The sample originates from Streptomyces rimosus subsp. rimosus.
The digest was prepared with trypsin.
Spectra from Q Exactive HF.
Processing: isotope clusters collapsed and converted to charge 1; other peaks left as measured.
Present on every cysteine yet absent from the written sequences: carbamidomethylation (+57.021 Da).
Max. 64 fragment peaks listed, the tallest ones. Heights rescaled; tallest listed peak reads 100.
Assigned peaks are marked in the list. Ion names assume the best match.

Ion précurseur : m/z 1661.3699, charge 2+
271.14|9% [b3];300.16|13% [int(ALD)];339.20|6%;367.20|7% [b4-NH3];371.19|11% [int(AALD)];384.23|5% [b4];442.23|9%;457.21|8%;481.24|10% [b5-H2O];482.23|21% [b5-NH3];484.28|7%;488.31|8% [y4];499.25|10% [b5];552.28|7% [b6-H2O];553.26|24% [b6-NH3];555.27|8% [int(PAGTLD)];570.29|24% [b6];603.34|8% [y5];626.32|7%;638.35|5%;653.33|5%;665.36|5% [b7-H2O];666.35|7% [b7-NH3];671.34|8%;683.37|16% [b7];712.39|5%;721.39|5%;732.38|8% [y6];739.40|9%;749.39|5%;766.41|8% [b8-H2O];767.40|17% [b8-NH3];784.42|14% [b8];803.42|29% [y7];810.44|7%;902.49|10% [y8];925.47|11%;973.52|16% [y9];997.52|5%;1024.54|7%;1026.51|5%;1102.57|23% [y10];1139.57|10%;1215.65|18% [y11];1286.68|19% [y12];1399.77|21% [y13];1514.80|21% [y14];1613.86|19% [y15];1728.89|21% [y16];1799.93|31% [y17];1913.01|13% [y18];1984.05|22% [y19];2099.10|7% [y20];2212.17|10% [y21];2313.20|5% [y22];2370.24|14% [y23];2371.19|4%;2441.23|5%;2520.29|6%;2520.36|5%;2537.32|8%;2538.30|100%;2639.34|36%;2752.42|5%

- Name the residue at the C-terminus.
  Residue: lysine (K).

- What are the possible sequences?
  1. QAALDAITPAGTLDALADVDLAIEAVAEDLEVK	0.99